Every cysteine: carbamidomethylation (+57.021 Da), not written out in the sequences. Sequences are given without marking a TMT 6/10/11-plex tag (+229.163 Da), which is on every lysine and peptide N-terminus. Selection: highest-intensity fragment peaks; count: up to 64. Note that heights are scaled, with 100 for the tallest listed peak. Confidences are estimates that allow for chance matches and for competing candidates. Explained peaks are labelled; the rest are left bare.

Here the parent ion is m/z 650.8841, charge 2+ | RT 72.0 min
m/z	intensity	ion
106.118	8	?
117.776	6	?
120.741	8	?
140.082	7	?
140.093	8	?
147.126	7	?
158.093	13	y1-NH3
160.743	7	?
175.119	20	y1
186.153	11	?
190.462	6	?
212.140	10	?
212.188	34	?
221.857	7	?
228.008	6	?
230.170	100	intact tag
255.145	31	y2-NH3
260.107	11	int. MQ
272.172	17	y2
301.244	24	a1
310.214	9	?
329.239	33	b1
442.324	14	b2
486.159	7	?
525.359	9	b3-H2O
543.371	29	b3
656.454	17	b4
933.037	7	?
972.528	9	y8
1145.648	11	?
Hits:
- VITIMQNPR (confident, 99%)
Mods: only the fixed ones | Chemical formula: C54[13C]4H102N15[15N]O15S | Mass error: +0.1 ppm | Backbone bonds with an ion: 6 of 8 | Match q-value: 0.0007 | From protein: Small ribosomal subunit protein uS13 (RPS18, P62269) | Position in protein: 67-75 | Order not fixed by the main ion series: M5-N7

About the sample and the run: Species sampled: Homo sapiens. Recorded for this sample: strain: HEK293; material: cell lysate; treatment: anti-myc co-immunoprecipitation (PMP22 bait); extract: anti-myc immunoprecipitate; method: TMT 6-plex, MudPIT LC-MS/MS. Digest: trypsin. How were the ions fragmented? By HCD.